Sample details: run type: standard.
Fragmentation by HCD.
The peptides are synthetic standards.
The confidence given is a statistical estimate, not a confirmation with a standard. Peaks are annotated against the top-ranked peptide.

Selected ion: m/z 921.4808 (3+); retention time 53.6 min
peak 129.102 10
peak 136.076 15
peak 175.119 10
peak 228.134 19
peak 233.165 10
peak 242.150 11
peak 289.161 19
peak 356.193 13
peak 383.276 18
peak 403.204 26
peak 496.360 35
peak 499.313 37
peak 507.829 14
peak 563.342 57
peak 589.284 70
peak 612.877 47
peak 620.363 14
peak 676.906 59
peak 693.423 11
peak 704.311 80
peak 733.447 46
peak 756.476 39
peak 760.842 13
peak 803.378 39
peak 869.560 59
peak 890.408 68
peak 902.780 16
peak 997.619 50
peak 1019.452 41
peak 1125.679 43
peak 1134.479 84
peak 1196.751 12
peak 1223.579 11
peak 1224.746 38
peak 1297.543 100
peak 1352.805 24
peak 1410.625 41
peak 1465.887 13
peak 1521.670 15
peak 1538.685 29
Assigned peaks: {"immonium Y": 136.076, "y_1": 175.119, "int QV": 228.134, "int LQ": 242.150, "y_3": 289.161, "int QQV": 356.193, "b_3": 383.276, "y_4": 403.204, "b_4": 496.360, "b_8^2": 499.313, "b_9^2": 563.342, "y_5": 589.284, "b_10^2": 612.877, "b_11^2": 676.906, "y_6": 704.311, "b_12^2": 733.447, "b_6": 756.476, "y_13-H2O^2": 760.842, "y_7": 803.378, "b_7": 869.560, "y_8": 890.408, "b_8": 997.619, "y_9": 1019.452, "b_9": 1125.679, "y_10": 1134.479, "a_10": 1196.751, "b_10": 1224.746, "y_11": 1297.543, "b_11": 1352.805, "y_12": 1410.625, "b_12": 1465.887, "y_13-NH3": 1521.670, "y_13": 1538.685}
Suggested sequence: IIRIPYLQQVQLYDESVDWNGGR (99%)
Chemical formula: C125H192N34O37
Monoisotopic mass: 2761.4188 Da
Precursor mass error: +0.7 ppm
Explained intensity: 94%
Precursor neutral mass: 2761.421 Da